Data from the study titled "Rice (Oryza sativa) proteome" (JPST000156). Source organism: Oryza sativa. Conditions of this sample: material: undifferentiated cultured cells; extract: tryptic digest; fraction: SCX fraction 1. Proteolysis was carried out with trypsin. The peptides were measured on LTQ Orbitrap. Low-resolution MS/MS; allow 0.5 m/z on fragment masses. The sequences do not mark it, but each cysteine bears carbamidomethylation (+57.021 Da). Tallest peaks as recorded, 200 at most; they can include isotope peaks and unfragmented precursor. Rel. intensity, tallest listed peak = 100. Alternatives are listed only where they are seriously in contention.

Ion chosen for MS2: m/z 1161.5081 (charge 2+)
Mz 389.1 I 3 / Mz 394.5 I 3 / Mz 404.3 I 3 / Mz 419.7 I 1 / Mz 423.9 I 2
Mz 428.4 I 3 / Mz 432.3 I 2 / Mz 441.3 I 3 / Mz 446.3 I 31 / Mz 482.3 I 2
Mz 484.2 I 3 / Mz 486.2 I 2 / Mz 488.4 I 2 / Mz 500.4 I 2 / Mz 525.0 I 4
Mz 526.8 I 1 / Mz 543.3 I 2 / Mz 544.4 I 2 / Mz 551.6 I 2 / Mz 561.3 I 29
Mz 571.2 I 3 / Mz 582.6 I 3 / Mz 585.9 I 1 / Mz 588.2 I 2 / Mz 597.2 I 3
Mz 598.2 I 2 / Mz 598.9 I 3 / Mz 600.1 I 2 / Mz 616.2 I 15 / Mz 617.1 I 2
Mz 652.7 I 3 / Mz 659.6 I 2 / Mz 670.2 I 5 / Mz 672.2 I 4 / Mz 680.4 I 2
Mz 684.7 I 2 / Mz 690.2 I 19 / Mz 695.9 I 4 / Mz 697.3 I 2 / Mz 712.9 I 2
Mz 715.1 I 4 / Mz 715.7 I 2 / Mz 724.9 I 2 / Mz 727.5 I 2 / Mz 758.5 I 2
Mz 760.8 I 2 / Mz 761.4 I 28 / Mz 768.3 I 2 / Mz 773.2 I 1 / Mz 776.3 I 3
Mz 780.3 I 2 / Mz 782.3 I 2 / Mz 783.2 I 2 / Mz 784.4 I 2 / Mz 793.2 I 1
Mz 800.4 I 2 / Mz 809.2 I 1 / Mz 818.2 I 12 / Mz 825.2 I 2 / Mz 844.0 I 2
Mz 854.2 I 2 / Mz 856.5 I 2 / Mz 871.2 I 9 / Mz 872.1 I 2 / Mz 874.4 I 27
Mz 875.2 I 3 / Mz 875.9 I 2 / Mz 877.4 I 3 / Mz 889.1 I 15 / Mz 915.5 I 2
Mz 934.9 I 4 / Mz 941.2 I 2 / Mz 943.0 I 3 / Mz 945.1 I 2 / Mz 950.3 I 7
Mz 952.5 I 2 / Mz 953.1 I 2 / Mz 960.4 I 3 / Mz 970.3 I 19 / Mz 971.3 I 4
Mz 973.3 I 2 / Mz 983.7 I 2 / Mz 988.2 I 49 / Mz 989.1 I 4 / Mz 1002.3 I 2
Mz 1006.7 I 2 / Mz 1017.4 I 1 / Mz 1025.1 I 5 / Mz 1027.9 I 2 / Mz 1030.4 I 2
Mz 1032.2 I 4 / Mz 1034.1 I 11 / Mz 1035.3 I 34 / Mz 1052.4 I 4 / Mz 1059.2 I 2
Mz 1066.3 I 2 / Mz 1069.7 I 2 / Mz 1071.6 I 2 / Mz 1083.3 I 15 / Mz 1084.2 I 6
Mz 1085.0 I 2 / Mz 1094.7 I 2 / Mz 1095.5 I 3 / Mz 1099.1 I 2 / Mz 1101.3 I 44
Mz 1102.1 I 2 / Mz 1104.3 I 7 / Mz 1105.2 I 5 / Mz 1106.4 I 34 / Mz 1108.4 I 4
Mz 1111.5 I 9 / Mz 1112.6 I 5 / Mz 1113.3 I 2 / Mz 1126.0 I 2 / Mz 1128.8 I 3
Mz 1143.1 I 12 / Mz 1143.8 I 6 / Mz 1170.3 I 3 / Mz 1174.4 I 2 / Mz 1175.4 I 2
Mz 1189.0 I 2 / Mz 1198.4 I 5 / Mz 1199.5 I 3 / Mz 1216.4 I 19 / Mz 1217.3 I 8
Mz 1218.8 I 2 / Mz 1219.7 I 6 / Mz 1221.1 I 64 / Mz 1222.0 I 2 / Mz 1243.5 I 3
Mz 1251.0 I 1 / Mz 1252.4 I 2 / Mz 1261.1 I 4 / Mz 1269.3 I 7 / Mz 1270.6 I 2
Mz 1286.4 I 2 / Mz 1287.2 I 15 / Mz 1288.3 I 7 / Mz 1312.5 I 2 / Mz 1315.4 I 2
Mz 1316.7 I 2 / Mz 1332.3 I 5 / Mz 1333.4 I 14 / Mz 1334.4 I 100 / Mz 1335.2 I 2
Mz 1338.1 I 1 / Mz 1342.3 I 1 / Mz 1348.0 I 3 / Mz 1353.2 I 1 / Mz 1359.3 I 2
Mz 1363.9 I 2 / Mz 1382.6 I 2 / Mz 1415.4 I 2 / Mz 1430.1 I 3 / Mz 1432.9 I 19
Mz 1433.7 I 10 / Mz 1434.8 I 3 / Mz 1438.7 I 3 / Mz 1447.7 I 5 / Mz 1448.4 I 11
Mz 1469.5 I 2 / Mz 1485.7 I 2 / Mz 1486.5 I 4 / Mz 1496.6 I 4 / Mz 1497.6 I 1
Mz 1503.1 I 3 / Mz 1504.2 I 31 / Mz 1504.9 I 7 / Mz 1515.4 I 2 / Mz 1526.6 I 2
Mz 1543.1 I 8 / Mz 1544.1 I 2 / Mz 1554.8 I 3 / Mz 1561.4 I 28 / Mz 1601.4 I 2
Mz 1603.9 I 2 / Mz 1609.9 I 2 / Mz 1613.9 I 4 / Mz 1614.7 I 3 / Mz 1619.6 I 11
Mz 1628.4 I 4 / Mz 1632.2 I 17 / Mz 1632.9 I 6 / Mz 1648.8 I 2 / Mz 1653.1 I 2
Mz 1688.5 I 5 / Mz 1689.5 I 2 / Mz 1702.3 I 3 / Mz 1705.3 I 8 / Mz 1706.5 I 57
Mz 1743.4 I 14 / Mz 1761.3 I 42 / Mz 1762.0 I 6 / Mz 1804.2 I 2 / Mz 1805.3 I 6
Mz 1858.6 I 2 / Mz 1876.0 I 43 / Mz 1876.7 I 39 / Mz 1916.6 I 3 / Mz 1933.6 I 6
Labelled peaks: -
Leading candidate: no peptide assigned
Measured neutral mass: 2321.002 Da